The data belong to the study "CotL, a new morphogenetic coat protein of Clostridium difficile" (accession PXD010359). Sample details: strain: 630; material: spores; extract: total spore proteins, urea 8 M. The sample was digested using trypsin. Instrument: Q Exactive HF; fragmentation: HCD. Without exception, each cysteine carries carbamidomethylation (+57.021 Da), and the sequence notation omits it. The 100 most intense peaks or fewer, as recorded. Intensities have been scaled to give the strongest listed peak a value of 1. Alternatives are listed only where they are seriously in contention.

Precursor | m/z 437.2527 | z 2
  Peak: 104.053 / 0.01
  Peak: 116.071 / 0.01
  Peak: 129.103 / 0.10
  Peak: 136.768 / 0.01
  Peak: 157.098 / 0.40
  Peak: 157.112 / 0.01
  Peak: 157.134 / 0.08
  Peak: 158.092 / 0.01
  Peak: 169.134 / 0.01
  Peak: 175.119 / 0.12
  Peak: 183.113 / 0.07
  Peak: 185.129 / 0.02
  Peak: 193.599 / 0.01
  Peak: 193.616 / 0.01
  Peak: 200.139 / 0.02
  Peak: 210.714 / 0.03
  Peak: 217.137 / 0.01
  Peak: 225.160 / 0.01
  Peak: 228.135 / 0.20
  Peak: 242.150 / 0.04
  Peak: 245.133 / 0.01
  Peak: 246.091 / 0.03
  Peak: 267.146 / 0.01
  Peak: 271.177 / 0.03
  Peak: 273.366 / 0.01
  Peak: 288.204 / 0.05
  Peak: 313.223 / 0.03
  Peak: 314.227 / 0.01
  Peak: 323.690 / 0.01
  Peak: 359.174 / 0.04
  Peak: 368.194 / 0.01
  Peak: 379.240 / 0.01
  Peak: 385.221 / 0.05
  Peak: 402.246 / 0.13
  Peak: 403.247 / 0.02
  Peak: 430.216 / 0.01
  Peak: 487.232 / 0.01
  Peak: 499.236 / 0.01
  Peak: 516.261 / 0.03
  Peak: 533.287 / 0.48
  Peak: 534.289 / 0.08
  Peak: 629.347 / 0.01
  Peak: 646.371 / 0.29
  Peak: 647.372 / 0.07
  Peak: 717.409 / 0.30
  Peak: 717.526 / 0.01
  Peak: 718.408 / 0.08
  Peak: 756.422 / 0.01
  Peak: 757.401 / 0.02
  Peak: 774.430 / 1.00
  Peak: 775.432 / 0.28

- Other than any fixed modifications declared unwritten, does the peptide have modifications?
  Nope.

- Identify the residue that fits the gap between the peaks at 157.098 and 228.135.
  The interval measures 71.037 and matches alanine (A), residue mass 71.037.

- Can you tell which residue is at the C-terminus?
  It is arginine (R).

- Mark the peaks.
  175.12 y1 +R, 288.20 y2 +I, 402.25 y3 +N, 533.29 y4 +M, 267.15 y4(2+), 646.37 y5 +L, 323.69 y5(2+), 717.41 y6 +A, 774.43 y7 +G, 157.10 b2 +VG, 228.14 b3 +A, 158.09 y1-NH3, 271.18 y2-NH3, 385.22 y3-NH3, 516.26 y4-NH3, 629.35 y5-NH3, 757.40 y7-NH3, 129.10 a2, 200.14 a3, 157.13 internal AL-CO, 185.13 internal AL, 217.14 internal LM-CO, 242.15 internal GAL, 245.13 internal LM, 246.09 internal MN, 359.17 internal LMN, 104.05 Imm-M, 403.25 y3 iso1, 534.29 y4 iso1, 647.37 y5 iso1, 718.41 y6 iso1, 775.43 y7 iso1

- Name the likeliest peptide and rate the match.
  1. VGALMNIR, near certain

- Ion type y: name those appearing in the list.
  y1, y2, y3, y4, y5, y6 and y7.

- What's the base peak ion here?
  The peak at m/z 774.430 comes from y7, that is, the last 7 residues (GALMNIR), charge 1+.

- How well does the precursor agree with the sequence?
  Since the calculated m/z is 437.2524, the error works out to +0.7 ppm.

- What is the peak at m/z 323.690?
  m/z 323.690, ion y5(2+), the last 5 residues (LMNIR), charge 2+.